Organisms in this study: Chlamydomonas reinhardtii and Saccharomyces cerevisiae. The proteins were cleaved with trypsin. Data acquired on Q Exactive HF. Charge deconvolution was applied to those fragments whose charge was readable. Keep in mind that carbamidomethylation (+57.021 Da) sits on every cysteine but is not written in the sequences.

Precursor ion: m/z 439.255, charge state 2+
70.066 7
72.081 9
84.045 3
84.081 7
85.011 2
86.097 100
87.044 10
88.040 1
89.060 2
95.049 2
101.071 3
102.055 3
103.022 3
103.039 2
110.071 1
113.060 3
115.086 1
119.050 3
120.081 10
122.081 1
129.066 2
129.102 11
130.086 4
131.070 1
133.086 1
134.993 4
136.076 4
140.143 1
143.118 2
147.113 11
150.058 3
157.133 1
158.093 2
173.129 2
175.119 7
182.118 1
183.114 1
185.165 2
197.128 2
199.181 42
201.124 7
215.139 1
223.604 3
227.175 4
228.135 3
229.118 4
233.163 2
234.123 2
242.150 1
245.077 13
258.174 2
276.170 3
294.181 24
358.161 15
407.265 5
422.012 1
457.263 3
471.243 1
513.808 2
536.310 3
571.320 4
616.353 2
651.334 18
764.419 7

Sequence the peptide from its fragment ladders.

A precursor at m/z 439.255 with charge 2+ means a neutral mass of 876.495 Da.

The y ladder begins at 19.018 (water plus a proton) and is read from the C-terminus:
y1 147.113: +128.095 = K
y2 294.181: +147.068 = F
y3 407.265: +113.084 = L/I
y4 536.310: +129.045 = E
y5 651.334: +115.024 = D
y6 764.419: +113.085 = L/I
From the last y ion to the intact peptide (MH+): 113.08 = L/I

The b series is read from the N-terminus and starts from a proton (1.007):
b2 227.175: +226.168 = perhaps L/I + L/I
b4 471.243: +244.068 = a gap that may be D + E (this step gives no order)
(MH+ - H2O) less the final b ion: 388.25 = unidentified residues

The matched peptide is LIDEIFK, calculated mass 876.496 Da. Caveat: nothing in these steps tells L from I.

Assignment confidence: 99%
Peak assignments:
- y1+, 147.113
- y2+, 294.181
- y3+, 407.265
- y4+, 536.310
- y5+, 651.334
- y6+, 764.419
- b2+, 227.175
- b4+, 471.243
- y1-H2O+, 129.102
- y1-NH3+, 130.086
- y2-H2O+, 276.170
- a2+, 199.181
- ID-CO internal, 201.124
- ID internal, 229.118
- DE internal, 245.077
- IDE internal, 358.161
- imm E-H2O, 84.045
- imm K-NH3, 84.081
- imm L/I, 86.097
- imm D, 88.040
- imm E, 102.055
- imm F, 120.081